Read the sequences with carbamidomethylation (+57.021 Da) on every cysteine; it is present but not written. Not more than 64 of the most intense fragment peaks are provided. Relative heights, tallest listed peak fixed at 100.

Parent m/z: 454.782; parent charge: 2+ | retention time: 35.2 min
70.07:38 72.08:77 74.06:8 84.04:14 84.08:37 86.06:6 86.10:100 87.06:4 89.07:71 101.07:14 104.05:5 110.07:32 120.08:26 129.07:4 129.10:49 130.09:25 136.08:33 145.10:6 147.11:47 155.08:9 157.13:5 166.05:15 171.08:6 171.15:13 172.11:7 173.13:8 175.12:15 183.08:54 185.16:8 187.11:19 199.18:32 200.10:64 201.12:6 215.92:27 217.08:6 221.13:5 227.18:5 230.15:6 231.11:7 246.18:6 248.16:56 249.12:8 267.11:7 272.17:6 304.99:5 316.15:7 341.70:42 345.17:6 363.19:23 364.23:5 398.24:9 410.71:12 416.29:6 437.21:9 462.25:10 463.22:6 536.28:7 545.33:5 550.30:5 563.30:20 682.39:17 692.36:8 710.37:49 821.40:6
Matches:
* LIHEGIVK [99%]
Modified residues: none
Calculated mass: 907.5491 Da
Share of listed intensity explained: 42%
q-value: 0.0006
Peak identities:
70.07 38 unassigned
72.08 77 imm V
74.06 8 unassigned
84.04 14 imm E-H2O
84.08 37 imm K-NH3
86.06 6 unassigned
86.10 100 imm L/I
87.06 4 unassigned
89.07 71 unassigned
101.07 14 unassigned
104.05 5 unassigned
110.07 32 imm H
120.08 26 unassigned
129.07 4 unassigned
129.10 49 y1-H2O
130.09 25 y1-NH3
136.08 33 unassigned
145.10 6 unassigned
147.11 47 y1
155.08 9 unassigned
157.13 5 unassigned
166.05 15 unassigned
171.08 6 unassigned
171.15 13 unassigned
172.11 7 unassigned
173.13 8 unassigned
175.12 15 unassigned
183.08 54 unassigned
185.16 8 unassigned
187.11 19 unassigned
199.18 32 a2
200.10 64 unassigned
201.12 6 unassigned
215.92 27 unassigned
217.08 6 unassigned
221.13 5 unassigned
227.18 5 b2
230.15 6 unassigned
231.11 7 unassigned
246.18 6 y2
248.16 56 unassigned
249.12 8 unassigned
267.11 7 unassigned
272.17 6 unassigned
304.99 5 unassigned
316.15 7 unassigned
341.70 42 y6++
345.17 6 unassigned
363.19 23 unassigned
364.23 5 b3
398.24 9 y7++
410.71 12 unassigned
416.29 6 y4
437.21 9 internal-IHEG
462.25 10 unassigned
463.22 6 unassigned
536.28 7 unassigned
545.33 5 y5
550.30 5 b5
563.30 20 unassigned
682.39 17 y6
692.36 8 unassigned
710.37 49 unassigned
821.40 6 unassigned

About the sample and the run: enzyme=trypsin. Fragmentation by HCD; spectra measured on Q Exactive HF-X.